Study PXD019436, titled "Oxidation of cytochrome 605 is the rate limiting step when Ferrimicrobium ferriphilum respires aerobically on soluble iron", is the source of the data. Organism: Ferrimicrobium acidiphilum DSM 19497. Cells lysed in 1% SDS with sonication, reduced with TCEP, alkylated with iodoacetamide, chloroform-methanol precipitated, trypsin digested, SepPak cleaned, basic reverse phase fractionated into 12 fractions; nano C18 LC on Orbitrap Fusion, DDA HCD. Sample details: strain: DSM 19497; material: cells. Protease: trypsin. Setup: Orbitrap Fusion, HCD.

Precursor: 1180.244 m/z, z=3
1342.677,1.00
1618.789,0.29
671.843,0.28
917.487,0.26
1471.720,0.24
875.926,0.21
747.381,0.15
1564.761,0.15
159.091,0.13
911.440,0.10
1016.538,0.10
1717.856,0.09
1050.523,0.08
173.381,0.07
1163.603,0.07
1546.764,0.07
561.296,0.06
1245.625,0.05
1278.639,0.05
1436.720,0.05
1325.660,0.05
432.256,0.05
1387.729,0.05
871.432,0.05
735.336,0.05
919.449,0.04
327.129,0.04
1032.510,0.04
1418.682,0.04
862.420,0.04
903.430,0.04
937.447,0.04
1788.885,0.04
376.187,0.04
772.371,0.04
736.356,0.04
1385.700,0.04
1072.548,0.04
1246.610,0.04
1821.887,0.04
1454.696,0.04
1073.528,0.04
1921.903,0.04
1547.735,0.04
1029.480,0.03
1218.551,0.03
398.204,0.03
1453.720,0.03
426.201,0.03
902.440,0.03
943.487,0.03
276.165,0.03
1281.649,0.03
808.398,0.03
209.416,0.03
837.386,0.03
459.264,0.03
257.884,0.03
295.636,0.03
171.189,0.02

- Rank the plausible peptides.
  #1 LFN[Deamidated]MVETTILDGTQWAVFEPNDVGLWEGVTR, fairly confident, 95%

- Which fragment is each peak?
  276.165 (y2 +TR); 432.256 (y4 +GV); 561.296 (y5 +E); 747.381 (y6 +W); 917.487 (y8 +GL); 1016.538 (y9 +V); 1245.625 (y11 +ND); 1342.677 (y12 +P); 671.843 (y12^2+); 1471.720 (y13 +E); 736.356 (y13^2+); 1618.789 (y14 +F); 1717.856 (y15 +V); 1788.885 (y16 +A); 376.187 (b3 +LFN[Deamidated]); 735.336 (b6 +MVE); 937.447 (b8 +TT); 1050.523 (b9 +I); 1163.603 (b10 +L); 1278.639 (b11 +D); 1436.720 (b13 +GT); 1564.761 (b14 +Q); 1821.887 (b16 +WA); 1325.660 (y12-NH3); 1453.720 (y13-H2O); 1454.696 (y13-NH3); 1032.510 (b9-H2O); 1418.682 (b13-H2O); 1546.764 (b14-H2O); 1547.735 (b14-NH3); 327.129 (internal PND); 426.201 (internal PNDV); 159.091 (Imm-W)